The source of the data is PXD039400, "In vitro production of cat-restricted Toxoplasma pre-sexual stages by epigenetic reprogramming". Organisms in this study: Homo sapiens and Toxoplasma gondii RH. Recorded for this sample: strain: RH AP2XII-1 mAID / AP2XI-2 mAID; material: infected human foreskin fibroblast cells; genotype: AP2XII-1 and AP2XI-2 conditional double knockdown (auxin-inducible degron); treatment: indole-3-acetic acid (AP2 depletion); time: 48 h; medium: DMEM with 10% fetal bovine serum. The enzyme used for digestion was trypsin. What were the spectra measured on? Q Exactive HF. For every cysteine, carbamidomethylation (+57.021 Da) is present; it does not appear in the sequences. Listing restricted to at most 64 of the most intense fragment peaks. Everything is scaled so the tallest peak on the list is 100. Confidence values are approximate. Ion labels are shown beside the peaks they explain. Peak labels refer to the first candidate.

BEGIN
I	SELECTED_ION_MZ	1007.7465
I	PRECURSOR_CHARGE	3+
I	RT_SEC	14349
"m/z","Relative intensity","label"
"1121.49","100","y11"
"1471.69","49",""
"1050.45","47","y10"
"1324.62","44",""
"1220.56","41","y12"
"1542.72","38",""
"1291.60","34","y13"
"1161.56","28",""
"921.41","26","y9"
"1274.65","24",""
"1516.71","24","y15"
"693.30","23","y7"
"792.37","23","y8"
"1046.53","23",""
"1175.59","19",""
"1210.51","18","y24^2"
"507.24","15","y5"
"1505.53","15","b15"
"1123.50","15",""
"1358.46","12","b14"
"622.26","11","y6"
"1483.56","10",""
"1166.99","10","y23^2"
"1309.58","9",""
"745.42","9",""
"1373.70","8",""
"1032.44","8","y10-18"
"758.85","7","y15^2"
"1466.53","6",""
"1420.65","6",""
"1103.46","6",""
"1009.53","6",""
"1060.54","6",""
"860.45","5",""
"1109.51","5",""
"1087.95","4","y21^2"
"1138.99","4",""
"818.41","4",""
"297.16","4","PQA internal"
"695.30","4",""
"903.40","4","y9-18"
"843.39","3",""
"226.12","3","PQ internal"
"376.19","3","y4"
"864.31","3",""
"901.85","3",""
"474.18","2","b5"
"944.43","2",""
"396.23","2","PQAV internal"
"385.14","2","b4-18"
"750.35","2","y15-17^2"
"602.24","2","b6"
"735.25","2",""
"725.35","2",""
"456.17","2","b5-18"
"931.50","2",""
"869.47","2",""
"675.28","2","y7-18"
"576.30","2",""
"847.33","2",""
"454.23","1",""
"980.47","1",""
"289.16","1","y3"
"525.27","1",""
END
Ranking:
1) GDTEAQSGTGDDSDFPQAVAEEVADMSGGR plus a sodium ion in place of a proton (+21.982 Da), site not determined (probable, 90%)
Neutral mass: 3020.218 Da